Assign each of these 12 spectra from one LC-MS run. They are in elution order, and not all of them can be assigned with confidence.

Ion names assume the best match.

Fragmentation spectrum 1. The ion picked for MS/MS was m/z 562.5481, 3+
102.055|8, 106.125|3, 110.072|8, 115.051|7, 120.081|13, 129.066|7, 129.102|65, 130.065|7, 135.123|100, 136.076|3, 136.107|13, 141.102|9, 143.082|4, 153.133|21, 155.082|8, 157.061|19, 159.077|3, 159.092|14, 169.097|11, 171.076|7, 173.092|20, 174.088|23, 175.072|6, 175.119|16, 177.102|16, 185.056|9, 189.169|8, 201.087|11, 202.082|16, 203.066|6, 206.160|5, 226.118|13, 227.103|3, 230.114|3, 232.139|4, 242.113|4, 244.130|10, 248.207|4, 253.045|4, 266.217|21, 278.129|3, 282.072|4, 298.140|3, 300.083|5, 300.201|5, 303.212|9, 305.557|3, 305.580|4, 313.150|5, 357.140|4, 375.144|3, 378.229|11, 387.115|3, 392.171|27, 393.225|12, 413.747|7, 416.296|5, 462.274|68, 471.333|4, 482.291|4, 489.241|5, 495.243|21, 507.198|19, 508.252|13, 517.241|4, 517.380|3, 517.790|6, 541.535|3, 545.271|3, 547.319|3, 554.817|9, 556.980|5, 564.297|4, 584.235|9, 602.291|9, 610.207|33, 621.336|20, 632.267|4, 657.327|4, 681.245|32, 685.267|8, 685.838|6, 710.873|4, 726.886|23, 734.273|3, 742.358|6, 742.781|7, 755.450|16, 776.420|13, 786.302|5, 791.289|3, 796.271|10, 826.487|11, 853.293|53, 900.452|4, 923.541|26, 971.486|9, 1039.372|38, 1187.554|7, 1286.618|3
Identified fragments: immonium W (159.092), a2 (174.088), y1 (175.119), b2-NH3 (185.056), b2 (202.082), y2 (278.129), b3-NH3 (300.083), y3-NH3 (375.144), b4-NH3 (387.115), y3 (392.171), y4 (507.198), SDKW internal (517.241), y10++ (584.235), y5 (610.207), y6 (681.245), y12++ (685.267), y13-NH3++ (734.273), y13++ (742.781), y14++ (786.302), y7 (796.271), y8 (853.293), y9 (1039.372)
Peptide call: NSDSDKWGDACDNCR
Estimated probability: 0.99
Explained intensity: 29%
Observed mass: 1684.622 Da

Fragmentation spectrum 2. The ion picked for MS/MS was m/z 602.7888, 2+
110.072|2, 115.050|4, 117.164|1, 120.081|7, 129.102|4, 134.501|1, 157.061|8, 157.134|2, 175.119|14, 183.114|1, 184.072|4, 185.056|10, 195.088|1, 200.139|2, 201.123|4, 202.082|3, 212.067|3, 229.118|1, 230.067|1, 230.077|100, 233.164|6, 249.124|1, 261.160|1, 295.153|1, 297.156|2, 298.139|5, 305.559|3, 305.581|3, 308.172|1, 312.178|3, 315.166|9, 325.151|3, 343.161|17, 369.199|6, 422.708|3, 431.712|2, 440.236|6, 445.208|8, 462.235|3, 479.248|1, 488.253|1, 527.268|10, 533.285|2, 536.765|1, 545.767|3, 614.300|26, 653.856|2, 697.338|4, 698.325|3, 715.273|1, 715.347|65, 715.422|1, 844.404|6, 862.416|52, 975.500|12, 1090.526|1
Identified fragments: immonium H (110.072), immonium F (120.081), y1 (175.119), GH internal (195.088), N[+0.9840]L-CO internal (201.123), a2 (202.082), b2-H2O (212.067), N[+0.9840]L internal (229.118), b2 (230.077), LF-CO internal (233.164), FT internal (249.124), LF internal (261.160), y2-NH3 (295.153), y2 (312.178), a3 (315.166), b3-H2O (325.151), b3 (343.161), y3 (369.199), y8-H2O++ (422.708), y8++ (431.712), y4 (440.236), y9-H2O++ (479.248), y9++ (488.253), y5 (527.268), y10-H2O++ (536.765), y10++ (545.767), y6 (614.300), y7-H2O (697.338), y7-NH3 (698.325), y7 (715.347), y8-H2O (844.404), y8 (862.416), y9 (975.500), y10 (1090.526)
Peptide call: NN[+0.9840]LFTSSAGHR
Estimated probability: 0.99
Explained intensity: 84%
Protein's organism: Mus musculus
Observed mass: 1203.563 Da

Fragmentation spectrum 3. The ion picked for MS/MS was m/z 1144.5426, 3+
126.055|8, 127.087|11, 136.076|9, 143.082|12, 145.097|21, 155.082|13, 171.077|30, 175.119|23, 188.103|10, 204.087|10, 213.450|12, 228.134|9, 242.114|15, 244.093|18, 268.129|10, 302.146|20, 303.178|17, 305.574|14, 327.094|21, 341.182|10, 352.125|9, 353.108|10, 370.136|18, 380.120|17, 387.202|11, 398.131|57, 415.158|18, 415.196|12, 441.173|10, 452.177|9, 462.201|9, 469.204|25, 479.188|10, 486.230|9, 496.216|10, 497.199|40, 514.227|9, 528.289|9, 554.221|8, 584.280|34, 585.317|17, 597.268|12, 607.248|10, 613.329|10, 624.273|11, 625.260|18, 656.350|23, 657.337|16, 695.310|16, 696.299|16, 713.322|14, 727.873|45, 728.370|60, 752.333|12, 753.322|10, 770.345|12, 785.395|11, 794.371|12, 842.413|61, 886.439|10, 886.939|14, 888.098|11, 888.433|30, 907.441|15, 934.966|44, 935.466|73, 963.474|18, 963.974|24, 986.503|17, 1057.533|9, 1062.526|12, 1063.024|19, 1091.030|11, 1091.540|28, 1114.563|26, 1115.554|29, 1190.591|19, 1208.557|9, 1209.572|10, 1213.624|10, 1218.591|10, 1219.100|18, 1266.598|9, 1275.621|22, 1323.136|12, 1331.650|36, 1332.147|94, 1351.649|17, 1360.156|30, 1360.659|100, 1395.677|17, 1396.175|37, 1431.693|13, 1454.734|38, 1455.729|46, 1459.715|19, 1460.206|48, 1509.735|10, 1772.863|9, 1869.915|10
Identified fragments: no assignments
Peptide call: no confident match
Observed mass: 3430.606 Da

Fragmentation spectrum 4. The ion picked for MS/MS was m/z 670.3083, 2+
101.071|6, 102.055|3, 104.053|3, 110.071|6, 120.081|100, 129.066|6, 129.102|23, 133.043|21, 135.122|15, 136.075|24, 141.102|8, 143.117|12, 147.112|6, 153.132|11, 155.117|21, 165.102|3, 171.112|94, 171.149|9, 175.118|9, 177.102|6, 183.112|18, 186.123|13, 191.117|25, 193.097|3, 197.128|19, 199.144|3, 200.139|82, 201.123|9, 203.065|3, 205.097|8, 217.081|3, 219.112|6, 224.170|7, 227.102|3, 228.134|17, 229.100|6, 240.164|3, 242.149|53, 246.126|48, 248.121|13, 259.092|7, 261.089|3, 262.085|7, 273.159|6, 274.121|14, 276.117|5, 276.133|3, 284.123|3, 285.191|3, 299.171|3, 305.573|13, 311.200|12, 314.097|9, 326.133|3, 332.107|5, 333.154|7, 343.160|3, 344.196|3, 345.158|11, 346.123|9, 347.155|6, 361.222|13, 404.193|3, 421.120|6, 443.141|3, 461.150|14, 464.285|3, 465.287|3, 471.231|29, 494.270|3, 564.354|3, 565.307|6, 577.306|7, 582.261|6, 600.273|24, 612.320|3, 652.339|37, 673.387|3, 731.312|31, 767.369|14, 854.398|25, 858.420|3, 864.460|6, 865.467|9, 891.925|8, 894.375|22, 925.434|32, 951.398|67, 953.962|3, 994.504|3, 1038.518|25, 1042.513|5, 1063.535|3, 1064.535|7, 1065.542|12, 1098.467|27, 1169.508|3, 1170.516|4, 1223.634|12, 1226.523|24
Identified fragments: immonium E (102.055), immonium M (104.053), immonium F (120.081), immonium C(cam) (133.043), y1-H2O (135.122), immonium Y (136.075), a2 (143.117), y1 (153.132), b2 (171.112), y2 (224.170), b3 (242.149), GAF internal (276.133), y3 (311.200), GAFG internal (333.154), MEC[+57.0215] internal (421.120), y4 (471.231), y5-H2O (582.261), y5 (600.273), y6 (731.312), y7 (894.375), y8 (951.398), y9 (1098.467), y10 (1169.508), y10 M+1 (1170.516), y11 (1226.523)
Peptide call: IGAFGYMEC[+57.0215]SAK[+6.0201]
Estimated probability: 0.99
Explained intensity: 44%
Protein's organism: Mus musculus
Observed mass: 1338.602 Da

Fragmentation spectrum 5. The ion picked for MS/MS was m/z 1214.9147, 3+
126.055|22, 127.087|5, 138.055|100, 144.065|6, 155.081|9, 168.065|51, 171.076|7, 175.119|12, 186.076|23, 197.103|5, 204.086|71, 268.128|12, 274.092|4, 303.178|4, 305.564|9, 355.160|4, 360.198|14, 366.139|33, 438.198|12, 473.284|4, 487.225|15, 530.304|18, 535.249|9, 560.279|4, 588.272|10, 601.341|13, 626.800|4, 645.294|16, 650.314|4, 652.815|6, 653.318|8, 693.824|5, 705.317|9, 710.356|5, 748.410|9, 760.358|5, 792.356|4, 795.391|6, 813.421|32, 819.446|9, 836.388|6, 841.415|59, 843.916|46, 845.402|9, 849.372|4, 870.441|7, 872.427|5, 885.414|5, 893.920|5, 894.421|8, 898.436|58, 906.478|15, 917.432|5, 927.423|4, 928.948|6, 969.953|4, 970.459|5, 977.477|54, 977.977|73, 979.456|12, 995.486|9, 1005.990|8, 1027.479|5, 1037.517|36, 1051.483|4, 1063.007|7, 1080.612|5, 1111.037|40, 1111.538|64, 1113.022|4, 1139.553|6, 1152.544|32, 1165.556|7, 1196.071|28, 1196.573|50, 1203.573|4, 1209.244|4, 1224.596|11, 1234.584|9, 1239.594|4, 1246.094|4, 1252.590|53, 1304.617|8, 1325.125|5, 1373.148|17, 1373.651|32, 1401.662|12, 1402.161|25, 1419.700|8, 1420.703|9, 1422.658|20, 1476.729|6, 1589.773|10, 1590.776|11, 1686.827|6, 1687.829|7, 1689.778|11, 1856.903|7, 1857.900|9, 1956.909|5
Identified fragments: GP-CO internal (127.087), GP internal (155.081), P[+15.9949]G internal (171.076), y1 (175.119), b2-NH3 (197.103), GPP[+15.9949] internal (268.128), y2 (303.178), PP[+15.9949]GS internal (355.160), y3 (360.198), P[+15.9949]GPP[+15.9949]G internal (438.198), y4 (473.284), b5 (487.225), y5 (530.304), P[+15.9949]GPP[+15.9949]GP internal (535.249), a6 (560.279), b6 (588.272), y6 (601.341), b14++ (626.800), b7 (645.294), y13-NH3++ (653.318), y14++ (710.356), y7 (748.410), b17++ (760.358), y16++ (795.391), a9 (813.421), y8 (819.446), b19-H2O++ (836.388), b9 (841.415), y17++ (843.916), a10 (870.441), y18++ (872.427), b20-NH3++ (885.414), b20++ (893.920), b20++ M+1 (894.421), b10 (898.436), y9 (906.478), y19++ (928.948), b22-H2O++ (969.953), b22-H2O++ M+1 (970.459), y20++ (977.477), y20++ M+1 (977.977), b11 (995.486), y21++ (1005.990), b23++ (1027.479), y10 (1037.517), y23++ (1111.037), y23++ M+1 (1111.538), y24++ (1139.553), y11 (1152.544), b13 (1165.556), y25++ (1196.071), y25++ M+1 (1196.573), prec-NH3+++ (1209.244), a14 (1224.596), b14-H2O (1234.584), y26++ (1239.594), b28++ (1246.094), b14 (1252.590), y29++ (1373.148), y29++ M+1 (1373.651), y30++ (1401.662), y30++ M+1 (1402.161), y14 (1419.700), y14 M+1 (1420.703), b16 (1422.658), y15 (1476.729), y16 (1589.773), y16 M+1 (1590.776), y17 (1686.827), y17 M+1 (1687.829), b19 (1689.778), y19 (1856.903), y19 M+1 (1857.900), b22 (1956.909)
Peptide call: GRSGETGPVGPP[+15.9949]GSP[+15.9949]GPP[+15.9949]GPP[+15.9949]GPP[+15.9949]GPGIDMSAFAGLGQR
Estimated probability: 0.70
Observed mass: 3641.722 Da

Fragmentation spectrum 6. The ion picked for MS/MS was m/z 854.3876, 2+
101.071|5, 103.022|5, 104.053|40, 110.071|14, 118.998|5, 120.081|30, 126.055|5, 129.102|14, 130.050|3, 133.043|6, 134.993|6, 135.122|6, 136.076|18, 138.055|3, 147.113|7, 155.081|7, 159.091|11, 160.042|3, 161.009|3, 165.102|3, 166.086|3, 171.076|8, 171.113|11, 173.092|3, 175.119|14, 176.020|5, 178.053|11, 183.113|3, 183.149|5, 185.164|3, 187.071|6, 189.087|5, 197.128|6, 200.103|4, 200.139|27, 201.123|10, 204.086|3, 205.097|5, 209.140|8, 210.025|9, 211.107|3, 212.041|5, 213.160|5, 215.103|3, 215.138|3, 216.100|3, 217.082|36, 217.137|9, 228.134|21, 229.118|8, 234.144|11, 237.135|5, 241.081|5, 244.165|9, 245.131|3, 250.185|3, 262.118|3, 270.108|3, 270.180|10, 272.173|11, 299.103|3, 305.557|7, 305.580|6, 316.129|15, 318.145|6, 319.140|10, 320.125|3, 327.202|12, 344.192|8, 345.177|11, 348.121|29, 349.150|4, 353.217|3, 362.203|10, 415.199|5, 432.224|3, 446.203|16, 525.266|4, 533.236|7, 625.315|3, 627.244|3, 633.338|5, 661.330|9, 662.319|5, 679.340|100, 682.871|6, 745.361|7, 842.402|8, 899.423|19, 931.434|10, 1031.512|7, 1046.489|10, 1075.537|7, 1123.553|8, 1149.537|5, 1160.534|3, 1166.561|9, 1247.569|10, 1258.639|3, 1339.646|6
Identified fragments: immonium Q (101.071), immonium M (104.053), immonium F (120.081), y1-H2O (129.102), immonium Y (136.076), y1 (147.113), PG internal (155.081), LS-H2O internal (183.113), a2 (189.087), LS internal (201.123), FG internal (205.097), b2 (217.082), ML-CO internal (217.137), y2 (234.144), ML internal (245.131), NF internal (262.118), GYP internal (318.145), NFG internal (319.140), a3 (320.125), y3-H2O (344.192), y3-NH3 (345.177), b3 (348.121), SNF internal (349.150), y3 (362.203), MLSN internal (446.203), y4 (525.266), PGYQS internal (533.236), y6-H2O (661.330), y6-NH3 (662.319), y6 (679.340), y7 (842.402), y8 (899.423), y9 (1046.489), y10 (1160.534), y11 (1247.569)
Peptide call: TDMLSNFGYPGYQSK
Estimated probability: 0.99
Explained intensity: 53%
Protein's organism: Mus musculus
Observed mass: 1706.761 Da

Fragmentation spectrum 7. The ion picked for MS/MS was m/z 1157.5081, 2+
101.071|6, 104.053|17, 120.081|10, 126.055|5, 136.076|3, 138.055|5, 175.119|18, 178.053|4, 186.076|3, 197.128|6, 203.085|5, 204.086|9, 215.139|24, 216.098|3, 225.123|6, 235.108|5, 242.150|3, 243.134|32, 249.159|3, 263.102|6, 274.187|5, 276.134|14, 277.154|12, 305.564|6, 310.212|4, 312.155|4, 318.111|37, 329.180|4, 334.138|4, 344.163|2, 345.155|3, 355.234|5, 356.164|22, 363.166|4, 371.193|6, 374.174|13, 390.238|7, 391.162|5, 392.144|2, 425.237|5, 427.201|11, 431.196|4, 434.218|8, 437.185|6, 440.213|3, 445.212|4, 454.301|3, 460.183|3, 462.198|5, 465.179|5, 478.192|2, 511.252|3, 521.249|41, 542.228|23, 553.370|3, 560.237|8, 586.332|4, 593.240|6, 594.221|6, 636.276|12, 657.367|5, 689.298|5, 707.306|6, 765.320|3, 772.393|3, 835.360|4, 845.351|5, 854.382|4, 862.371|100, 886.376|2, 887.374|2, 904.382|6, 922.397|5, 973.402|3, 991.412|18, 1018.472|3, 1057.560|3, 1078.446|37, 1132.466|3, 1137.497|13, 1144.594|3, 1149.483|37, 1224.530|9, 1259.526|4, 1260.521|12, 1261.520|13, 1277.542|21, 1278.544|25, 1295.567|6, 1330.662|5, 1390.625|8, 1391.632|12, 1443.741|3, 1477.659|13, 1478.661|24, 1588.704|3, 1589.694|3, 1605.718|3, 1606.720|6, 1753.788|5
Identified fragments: immonium Q (101.071), immonium M (104.053), immonium F (120.081), y1 (175.119), MA internal (203.085), a2 (215.139), QS internal (216.098), b2-H2O (225.123), DF-CO internal (235.108), LQ internal (242.150), b2 (243.134), DF internal (263.102), y2 (274.187), FQ internal (276.134), MAD internal (318.111), QSL internal (329.180), ADF internal (334.138), FQS-H2O internal (345.155), b3-H2O (356.164), FQS internal (363.166), b3 (374.174), DFQ internal (391.162), b4-H2O (427.201), IMAD internal (431.196), y3 (434.218), b4 (445.212), ADFQ internal (462.198), MADF internal (465.179), DFQS internal (478.192), y4 (521.249), b5-H2O (542.228), b5 (560.237), y5 (636.276), b6-H2O (689.298), b6 (707.306), y6 (765.320), b7 (835.360), y7-NH3 (845.351), y7 (862.371), b8-H2O (904.382), b8 (922.397), y8-H2O (973.402), y8 (991.412), y9 (1078.446), y10-NH3 (1132.466), y10 (1149.483), y11-H2O (1259.526), y11-NH3 (1260.521), y11-NH3 M+1 (1261.520), y11 (1277.542), y11 M+1 (1278.544), y12 (1390.625), y12 M+1 (1391.632), y13 (1477.659), y13 M+1 (1478.661), y14 (1605.718), y14 M+1 (1606.720)
Peptide call: EIMADFQSLQASEPEDSC[+57.0215]VR isolated at M+2
Estimated probability: 0.85
Explained intensity: 79%
Protein's organism: Mus musculus
Observed mass: 2313.002 Da (M+2 peak)

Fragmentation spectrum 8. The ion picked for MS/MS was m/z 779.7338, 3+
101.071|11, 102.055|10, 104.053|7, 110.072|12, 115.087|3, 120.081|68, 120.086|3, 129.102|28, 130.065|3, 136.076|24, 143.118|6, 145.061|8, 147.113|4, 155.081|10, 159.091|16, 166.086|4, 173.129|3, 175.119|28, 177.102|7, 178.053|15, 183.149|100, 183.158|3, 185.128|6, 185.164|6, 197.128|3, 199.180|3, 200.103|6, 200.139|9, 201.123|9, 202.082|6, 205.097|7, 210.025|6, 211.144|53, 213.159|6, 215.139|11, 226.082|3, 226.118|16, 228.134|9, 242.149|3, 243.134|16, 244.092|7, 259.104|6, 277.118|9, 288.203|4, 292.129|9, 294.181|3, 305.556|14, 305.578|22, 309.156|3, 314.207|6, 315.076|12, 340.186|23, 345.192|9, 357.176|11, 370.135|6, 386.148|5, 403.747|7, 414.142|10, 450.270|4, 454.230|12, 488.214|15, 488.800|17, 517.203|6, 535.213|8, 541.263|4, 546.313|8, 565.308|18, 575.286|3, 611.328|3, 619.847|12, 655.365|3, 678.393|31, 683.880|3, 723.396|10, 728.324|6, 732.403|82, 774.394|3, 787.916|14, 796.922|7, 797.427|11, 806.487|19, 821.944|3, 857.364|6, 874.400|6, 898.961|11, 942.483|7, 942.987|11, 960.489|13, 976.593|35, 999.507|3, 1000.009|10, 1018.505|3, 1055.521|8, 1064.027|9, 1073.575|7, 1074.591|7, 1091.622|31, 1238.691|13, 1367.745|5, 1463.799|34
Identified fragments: immonium E (102.055), immonium F (120.081), immonium Y (136.076), SG internal (145.061), PG internal (155.081), y1 (175.119), GF-CO internal (177.102), a2 (183.149), LN-CO internal (200.139), NS internal (202.082), GF internal (205.097), b2 (211.144), LE-CO internal (215.139), EN-H2O internal (226.082), PGA internal (226.118), LN internal (228.134), LE internal (243.134), EN internal (244.092), NSG internal (259.104), FE internal (277.118), y2 (288.203), SGF internal (292.129), b3 (340.186), LEN internal (357.176), y6++ (403.747), b4 (454.230), PGAFD internal (488.214), y8++ (488.800), b5 (541.263), y9++ (546.313), y4 (565.308), y10++ (619.847), y11++ (655.365), y5 (678.393), y12++ (683.880), y13-H2O++ (723.396), b7-NH3 (728.324), y13++ (732.403), y14-H2O++ (787.916), y14++ (796.922), y14++ M+1 (797.427), y6 (806.487), b8-NH3 (857.364), b8 (874.400), y16++ (898.961), y17++ (942.483), y17++ M+1 (942.987), y8 (976.593), y18++ (999.507), y19-NH3++ (1055.521), y19++ (1064.027), y9-NH3 (1074.591), y9 (1091.622), y10 (1238.691), y13 (1463.799)
Peptide call: PLENSGFEPGAFDGLKLNYLR
Estimated probability: 0.99
Explained intensity: 74%
Protein's organism: Mus musculus
Observed mass: 2336.180 Da

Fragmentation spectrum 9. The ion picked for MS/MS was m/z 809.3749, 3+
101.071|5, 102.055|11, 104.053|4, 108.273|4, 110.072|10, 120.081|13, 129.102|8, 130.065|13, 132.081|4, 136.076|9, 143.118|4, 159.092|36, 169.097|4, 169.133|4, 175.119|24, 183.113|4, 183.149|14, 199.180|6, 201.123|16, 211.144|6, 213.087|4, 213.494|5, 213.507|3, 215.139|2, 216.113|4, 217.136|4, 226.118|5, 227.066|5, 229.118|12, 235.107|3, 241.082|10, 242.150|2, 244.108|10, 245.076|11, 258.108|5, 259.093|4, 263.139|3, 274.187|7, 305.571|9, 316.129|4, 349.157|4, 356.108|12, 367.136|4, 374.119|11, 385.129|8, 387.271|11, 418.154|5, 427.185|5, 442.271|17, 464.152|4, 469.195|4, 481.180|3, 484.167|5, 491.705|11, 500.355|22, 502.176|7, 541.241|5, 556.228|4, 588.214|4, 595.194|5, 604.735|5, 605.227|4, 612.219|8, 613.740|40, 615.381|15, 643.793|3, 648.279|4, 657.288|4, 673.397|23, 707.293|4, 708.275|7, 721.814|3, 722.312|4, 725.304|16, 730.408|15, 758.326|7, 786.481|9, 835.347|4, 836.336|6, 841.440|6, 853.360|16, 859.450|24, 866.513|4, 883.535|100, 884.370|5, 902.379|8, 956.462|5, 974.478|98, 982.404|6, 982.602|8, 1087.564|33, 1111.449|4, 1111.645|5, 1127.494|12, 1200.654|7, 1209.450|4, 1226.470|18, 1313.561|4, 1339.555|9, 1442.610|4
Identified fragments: immonium Q (101.071), immonium E (102.055), immonium M (104.053), immonium H (110.072), y1 (175.119), DL-CO internal (201.123), ED-H2O internal (227.066), DL internal (229.118), EE-H2O internal (241.082), LQ internal (242.150), ED internal (245.076), QE internal (258.108), EE internal (259.093), y2 (274.187), EED-H2O internal (356.108), b3 (367.136), EED internal (374.119), y3 (387.271), b7++ (427.185), b4-NH3 (464.152), b4 (481.180), b8++ (491.705), y4 (500.355), QEED internal (502.176), b9++ (556.228), b5-NH3 (595.194), b10-H2O++ (604.735), b10-NH3++ (605.227), b5 (612.219), b10++ (613.740), y5 (615.381), b6-H2O (707.293), b6-NH3 (708.275), b6 (725.304), y6 (730.408), b7-H2O (835.347), b7-NH3 (836.336), y7-H2O (841.440), b7 (853.360), y7 (859.450), y8-H2O (956.462), y8 (974.478), b8 (982.404), y9 (1087.564), b9 (1111.449), y10 (1200.654), b10-NH3 (1209.450), b10 (1226.470), b11 (1339.555)
Peptide call: NN[+0.9840]HNMLQEEDLIDEDDILVR
Estimated probability: 0.85
Also possible: N[+0.9840]NHNMLQEEDLIDEDDILVR (0.10)
The fragments leave the site open.
Explained intensity: 57%
Protein's organism: Mus musculus
Observed mass: 2425.103 Da

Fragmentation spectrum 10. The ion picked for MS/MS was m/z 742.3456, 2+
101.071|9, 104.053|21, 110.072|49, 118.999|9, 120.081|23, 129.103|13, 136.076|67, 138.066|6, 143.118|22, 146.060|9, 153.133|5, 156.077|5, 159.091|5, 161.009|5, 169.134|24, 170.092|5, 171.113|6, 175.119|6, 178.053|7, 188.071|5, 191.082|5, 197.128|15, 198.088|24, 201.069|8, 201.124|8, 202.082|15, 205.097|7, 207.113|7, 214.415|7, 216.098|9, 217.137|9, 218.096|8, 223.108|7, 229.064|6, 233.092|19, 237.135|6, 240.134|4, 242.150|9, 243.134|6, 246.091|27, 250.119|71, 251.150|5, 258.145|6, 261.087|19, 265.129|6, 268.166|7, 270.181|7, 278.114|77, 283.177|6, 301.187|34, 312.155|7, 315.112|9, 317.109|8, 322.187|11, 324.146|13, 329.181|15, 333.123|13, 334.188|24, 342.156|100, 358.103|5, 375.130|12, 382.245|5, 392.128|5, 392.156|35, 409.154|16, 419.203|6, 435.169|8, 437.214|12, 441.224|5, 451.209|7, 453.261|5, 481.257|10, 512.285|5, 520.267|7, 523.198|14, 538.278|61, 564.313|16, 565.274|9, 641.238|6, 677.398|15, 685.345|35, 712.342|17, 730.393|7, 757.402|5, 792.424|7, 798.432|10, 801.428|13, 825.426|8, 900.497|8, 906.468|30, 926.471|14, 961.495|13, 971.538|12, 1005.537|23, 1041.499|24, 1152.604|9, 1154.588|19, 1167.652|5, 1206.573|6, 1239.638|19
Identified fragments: immonium M (104.053), immonium H (110.072), immonium F (120.081), immonium Y (136.076), immonium W (159.091), PV-CO internal (169.134), PV internal (197.128), y1 (205.097), NM-CO internal (218.096), VH internal (237.135), NM internal (246.091), a2 (250.119), b2-NH3 (261.087), b2 (278.114), y2-H2O (324.146), PVH internal (334.188), y2 (342.156), b3-NH3 (375.130), b3 (392.156), YNM internal (409.154), y3 (441.224), FPVH internal (481.257), y4-H2O (520.267), b4 (523.198), y4 (538.278), y5 (685.345), y6 (798.432), y7 (961.495), y9 (1206.573)
Peptide call: NYNMYIFPVHW
Estimated probability: 0.99
Explained intensity: 52%
Protein's organism: Mus musculus
Observed mass: 1482.677 Da

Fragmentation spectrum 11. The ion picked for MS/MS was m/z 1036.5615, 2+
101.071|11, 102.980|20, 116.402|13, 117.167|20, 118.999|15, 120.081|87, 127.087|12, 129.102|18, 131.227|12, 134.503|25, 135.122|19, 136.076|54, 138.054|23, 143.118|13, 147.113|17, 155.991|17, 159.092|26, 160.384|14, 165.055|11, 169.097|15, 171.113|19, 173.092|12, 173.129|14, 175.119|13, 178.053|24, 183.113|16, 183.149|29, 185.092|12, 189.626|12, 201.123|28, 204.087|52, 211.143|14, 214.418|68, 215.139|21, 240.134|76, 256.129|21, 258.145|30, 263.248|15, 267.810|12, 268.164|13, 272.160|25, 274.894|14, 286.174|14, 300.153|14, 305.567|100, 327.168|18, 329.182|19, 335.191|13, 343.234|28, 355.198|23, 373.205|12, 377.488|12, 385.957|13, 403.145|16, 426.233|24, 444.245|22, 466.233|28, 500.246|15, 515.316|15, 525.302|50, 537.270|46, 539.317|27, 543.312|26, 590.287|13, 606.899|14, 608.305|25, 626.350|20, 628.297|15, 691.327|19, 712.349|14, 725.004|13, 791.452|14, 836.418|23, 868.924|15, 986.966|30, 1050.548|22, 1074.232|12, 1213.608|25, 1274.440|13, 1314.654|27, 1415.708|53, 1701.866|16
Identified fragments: y1-H2O (129.102), immonium Y (136.076), y1 (147.113), a2 (173.129), b2-H2O (183.113), b2 (201.123), b3-H2O (240.134), b3 (258.145), LTA-H2O internal (268.164), TGL internal (272.160), LTA internal (286.174), EVA internal (300.153), y3 (335.191), TGLT internal (373.205), y4 (466.233), a6 (515.316), b6-H2O (525.302), y5 (537.270), b6 (543.312), y6 (608.305), y8 (836.418), y10 (1050.548), y11 (1213.608), y12 (1314.654), y13 (1415.708)
Peptide call: VTGLTALTTYTIEVAAMTSK isolated at M+1
Estimated probability: 0.90
Explained intensity: 36%
Protein's organism: Mus musculus
Observed mass: 2071.108 Da (M+1 peak)

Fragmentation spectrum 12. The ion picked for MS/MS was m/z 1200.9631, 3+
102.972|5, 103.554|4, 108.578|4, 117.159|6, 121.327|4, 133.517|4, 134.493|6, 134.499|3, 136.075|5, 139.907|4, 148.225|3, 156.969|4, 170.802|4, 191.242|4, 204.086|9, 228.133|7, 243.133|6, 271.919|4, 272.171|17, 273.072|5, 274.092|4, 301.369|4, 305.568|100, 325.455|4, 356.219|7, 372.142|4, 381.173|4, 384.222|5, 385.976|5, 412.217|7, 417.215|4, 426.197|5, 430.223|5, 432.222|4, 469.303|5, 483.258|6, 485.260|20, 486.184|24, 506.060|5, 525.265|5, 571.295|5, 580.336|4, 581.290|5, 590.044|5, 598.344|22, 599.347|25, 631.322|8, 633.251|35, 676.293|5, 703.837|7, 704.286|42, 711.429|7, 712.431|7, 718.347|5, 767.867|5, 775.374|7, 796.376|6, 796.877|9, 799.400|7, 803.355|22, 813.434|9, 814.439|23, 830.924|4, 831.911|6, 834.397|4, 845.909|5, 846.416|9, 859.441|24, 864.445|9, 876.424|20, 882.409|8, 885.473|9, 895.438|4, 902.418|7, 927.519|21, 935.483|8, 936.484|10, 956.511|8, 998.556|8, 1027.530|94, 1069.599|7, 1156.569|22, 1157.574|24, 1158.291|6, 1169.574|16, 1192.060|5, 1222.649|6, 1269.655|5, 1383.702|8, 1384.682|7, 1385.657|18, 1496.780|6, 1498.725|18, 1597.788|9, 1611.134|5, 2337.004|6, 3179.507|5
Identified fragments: immonium Y (136.075), y2 (272.171), VQGV internal (384.222), PAEQ internal (426.197), y8++ (430.223), PAEQV internal (525.265), b13++ (703.837), b14++ (767.867), b15++ (796.376), b15++ M+1 (796.877), b16++ (845.909), b16++ M+1 (846.416), y8 (859.441), b8 (882.409), b17++ (895.438), y10 (1027.530), y11 (1156.569), y11 M+1 (1157.574), y12 (1269.655), y13 (1383.702), y14 (1496.780)
Peptide call: AYGTDRFAPAEQVQGVVVTLLNLEPAPGFTANPR isolated at M+2
Estimated probability: 0.90
Explained intensity: 27%
Protein's organism: Mus musculus
Observed mass: 3599.867 Da (M+2 peak)

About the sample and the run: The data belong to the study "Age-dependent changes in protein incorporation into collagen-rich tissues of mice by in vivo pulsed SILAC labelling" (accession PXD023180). The sample originates from Mus musculus. Sample conditions: treatment: pulsed SILAC heavy lysine diet. Proteins were proteolysed with trypsin. Ion dissociation was performed by HCD.